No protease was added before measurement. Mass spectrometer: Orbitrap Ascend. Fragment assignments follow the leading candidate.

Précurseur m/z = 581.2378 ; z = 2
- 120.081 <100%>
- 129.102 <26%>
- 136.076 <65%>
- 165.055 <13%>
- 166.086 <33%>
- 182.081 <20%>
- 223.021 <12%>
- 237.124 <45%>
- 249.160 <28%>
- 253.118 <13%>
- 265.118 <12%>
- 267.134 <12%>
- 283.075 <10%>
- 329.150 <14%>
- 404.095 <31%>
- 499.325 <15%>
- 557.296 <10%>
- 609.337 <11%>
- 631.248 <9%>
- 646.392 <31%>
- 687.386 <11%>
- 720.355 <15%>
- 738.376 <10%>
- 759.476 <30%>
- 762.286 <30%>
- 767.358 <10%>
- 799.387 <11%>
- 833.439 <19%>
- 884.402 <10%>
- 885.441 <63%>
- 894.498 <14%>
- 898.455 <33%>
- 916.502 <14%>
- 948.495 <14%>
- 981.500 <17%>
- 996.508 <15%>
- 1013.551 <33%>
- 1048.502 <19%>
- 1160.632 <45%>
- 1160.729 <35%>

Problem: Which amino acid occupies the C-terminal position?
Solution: The residue is phenylalanine (F).

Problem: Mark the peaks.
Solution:
166.086,y1 +F
253.118,y2 +S
631.248,b5
762.286,b6 +M
120.081,imm F
136.076,imm Y

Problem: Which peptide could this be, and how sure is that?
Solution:
* HYSENMFSF (confident)
Another precursor seems to contribute: LYKELGEYF (2+, m/z 581.30): y2 329.150, b7 833.439, y7 885.441, b8 996.508, y8 1048.502